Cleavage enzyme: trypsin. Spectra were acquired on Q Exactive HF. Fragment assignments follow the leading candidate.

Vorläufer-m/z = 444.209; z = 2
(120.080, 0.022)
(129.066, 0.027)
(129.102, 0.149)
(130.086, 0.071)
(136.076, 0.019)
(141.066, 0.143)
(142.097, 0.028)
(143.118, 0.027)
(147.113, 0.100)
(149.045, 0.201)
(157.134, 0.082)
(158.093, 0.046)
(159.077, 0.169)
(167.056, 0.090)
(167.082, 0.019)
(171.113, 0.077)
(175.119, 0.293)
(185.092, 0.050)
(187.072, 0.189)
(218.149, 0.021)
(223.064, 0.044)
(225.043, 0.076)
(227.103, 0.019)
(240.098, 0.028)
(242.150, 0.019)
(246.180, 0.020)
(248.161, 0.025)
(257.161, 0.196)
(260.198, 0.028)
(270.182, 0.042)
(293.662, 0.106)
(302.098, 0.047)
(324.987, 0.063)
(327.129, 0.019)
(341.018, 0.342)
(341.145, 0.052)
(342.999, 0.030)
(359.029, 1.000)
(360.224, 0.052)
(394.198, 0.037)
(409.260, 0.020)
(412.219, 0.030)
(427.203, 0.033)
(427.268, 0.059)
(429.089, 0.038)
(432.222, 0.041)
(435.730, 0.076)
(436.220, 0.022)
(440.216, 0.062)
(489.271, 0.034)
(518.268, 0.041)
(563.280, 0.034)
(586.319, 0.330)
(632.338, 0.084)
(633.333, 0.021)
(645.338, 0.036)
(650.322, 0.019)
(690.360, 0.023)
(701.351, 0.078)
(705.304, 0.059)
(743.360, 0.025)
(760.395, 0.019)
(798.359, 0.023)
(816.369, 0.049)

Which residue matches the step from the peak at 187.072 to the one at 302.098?
The step is 115.026; aspartate (D) has residue mass 115.027 and matches it.

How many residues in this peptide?
It contains 8 residues.

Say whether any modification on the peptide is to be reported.
No, none.

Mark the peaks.
y1 +K 147.113
y2 +V 246.180
y3 +N 360.224
y4 +E 489.271
y5 +P 586.319
y5 2+ 293.662
y6 +D 701.351
y7 +D 816.369
b2 +AD 187.072
b3 +D 302.098
y1-H2O 129.102
y1-NH3 130.086
y7-H2O 798.359
a2 159.077
int(PEN) 341.145
int(PENV) 440.216

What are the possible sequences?
  ADDPENVK, 0.99